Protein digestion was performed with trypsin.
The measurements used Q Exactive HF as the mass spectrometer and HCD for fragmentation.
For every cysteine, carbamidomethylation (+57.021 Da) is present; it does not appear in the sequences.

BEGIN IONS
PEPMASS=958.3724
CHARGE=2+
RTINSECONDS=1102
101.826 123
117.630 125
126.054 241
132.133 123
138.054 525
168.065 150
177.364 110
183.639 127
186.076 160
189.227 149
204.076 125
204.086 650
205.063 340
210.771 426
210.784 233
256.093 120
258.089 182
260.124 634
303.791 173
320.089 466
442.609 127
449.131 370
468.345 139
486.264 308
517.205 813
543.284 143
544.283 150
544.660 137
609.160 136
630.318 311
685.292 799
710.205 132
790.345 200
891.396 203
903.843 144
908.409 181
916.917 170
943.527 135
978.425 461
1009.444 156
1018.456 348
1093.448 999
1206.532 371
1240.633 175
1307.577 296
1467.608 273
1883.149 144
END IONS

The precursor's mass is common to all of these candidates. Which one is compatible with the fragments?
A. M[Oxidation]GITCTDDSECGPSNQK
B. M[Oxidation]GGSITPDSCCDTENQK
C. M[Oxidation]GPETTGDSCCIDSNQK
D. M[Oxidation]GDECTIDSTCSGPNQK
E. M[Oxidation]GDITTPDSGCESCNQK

Candidate D. Matched b and y fragment ions: 3 for A, 1 for B, 1 for C, 15 for D and 2 for E.

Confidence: confident, 99%
Fragment assignments: b2 205.063, b3-CH4SO 256.093, b3 320.089, b4 449.131, y4 486.264, y5 543.284, b5 609.160, y6 630.318, b6 710.205, y7 790.345, y8 891.396, y9 978.425, y10 1093.448, y11 1206.532, y12 1307.577, y13 1467.608